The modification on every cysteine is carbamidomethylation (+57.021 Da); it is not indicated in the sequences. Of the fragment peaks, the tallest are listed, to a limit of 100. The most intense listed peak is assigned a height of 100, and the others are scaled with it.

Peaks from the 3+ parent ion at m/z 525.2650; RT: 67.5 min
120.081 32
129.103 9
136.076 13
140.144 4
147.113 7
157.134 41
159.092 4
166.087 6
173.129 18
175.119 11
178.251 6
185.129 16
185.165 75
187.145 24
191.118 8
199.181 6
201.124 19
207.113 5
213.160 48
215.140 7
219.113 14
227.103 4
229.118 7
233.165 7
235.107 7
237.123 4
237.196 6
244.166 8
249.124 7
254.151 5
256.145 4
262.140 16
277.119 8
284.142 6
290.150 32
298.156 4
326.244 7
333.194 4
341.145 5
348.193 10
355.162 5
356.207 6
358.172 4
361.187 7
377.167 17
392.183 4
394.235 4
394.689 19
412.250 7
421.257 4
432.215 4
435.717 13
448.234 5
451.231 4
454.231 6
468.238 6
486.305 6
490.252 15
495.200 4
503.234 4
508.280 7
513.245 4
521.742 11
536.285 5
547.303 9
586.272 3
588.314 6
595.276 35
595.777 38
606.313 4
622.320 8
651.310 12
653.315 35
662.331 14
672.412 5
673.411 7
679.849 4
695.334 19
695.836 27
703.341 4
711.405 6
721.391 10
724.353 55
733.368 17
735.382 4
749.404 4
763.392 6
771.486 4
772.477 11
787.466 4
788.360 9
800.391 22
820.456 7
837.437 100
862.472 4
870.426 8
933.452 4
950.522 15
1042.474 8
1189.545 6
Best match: ALSIFGDHADVMAAR 99%
Modified residues: none
Theoretical neutral mass: 1572.7719 Da
Precursor mass error: +0.8 ppm
Matched intensity: 27%
Backbone bonds with an ion: 9 of 14
Termini: one end was not made by the enzyme
Stretches of unproven order: A1-L2, S3-I4, G6-D7, M12-A14
Interpreted peaks: a2 at 157.134; y11++ 13C at 595.777; y11++ at 595.276; imm F at 120.081; y13++ 13C at 695.836; y13++ at 695.334; y7 at 733.368; b2 at 185.129; y6 at 662.331; y8++ at 435.717; y1 at 175.119; y10++ at 521.742; int SIF at 348.193; y5 at 547.303; y10 at 1042.474; y8 at 870.426; a3 at 244.166; y11 at 1189.545; y4 at 448.234; b3-H2O at 254.151; y11-H2O++ at 586.272

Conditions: Sample source (organism): Moorella thermoacetica ATCC 39073. Conditions of this sample: strain: ATCC 39073. Protein digestion was performed with trypsin. Which instrument and fragmentation? Orbitrap Fusion Lumos and HCD.